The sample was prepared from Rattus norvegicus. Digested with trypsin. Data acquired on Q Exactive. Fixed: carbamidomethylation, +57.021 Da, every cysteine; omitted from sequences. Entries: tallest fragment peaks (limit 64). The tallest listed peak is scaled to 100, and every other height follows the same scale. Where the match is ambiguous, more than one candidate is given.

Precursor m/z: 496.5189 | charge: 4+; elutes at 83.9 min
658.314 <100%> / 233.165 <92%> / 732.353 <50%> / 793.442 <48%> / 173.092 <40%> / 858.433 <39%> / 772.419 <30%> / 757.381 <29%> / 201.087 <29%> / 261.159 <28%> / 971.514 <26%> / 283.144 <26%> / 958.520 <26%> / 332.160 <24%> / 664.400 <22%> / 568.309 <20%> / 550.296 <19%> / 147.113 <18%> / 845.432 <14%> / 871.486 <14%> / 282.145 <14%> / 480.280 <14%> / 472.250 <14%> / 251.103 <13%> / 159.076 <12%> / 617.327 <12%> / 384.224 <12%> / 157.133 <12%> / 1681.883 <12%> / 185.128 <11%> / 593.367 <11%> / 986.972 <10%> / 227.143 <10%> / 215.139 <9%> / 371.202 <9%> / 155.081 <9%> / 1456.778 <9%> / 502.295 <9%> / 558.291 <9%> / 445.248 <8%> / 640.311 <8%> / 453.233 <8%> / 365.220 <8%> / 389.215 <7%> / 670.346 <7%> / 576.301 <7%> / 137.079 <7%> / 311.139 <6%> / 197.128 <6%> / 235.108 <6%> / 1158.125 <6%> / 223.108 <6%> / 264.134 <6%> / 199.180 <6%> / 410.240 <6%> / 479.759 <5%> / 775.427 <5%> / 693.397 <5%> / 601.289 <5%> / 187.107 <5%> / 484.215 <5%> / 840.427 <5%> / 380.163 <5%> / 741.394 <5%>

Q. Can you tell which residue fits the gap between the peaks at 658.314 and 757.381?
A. The distance between the peaks is 99.067, which fits the residue mass of valine (V), 99.068.

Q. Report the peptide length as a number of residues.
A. 19 residues.

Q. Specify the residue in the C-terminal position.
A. It is lysine (K).

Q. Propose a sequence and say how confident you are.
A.
1. GTKPPSPYAILTVGETSHK (99%)

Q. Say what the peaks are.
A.
658.314  y6
858.433  y8
757.381  y7
971.514  y9
332.160  internal-PYA
568.309  b6
550.296  b6-H2O
147.113  y1
282.145  internal-PPS
472.250  y4
159.076  b2
384.224  b4
1681.883  b17-H2O
371.202  y3
640.311  y6-H2O
264.134  internal-PPS-H2O
410.240  internal-KPPS
601.289  y5
840.427  y8-H2O
Probable co-eluting peptide: AEEALSFVK, charge 2, m/z 497.27; its peaks: b2 201.087, y4 480.280, y5 593.367, y6 664.400, y7 793.442